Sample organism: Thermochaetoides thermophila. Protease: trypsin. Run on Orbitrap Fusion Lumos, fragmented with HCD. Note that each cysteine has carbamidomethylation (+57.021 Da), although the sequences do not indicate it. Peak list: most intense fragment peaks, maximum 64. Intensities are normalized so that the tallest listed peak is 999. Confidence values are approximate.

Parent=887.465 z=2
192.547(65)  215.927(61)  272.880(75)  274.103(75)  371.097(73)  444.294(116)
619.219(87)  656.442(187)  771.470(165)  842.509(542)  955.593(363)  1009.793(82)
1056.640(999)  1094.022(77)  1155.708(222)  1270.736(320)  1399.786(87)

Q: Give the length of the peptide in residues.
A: Number of residues: 17.

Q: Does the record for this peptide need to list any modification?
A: None.

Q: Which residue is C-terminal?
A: R, that is, arginine.

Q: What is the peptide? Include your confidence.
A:
  SGETEDVTIADIVVGIR, very high, 99%

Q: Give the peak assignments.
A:
m/z 274.103: b3+
m/z 444.294: y4+
m/z 619.219: b6+
m/z 656.442: y6+
m/z 771.470: y7+
m/z 842.509: y8+
m/z 955.593: y9+
m/z 1056.640: y10+
m/z 1155.708: y11+
m/z 1270.736: y12+
m/z 1399.786: y13+

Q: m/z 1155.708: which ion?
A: The ion at m/z 1155.708 is y11+, corresponding to the last 11 residues (VTIADIVVGIR), charge 1+.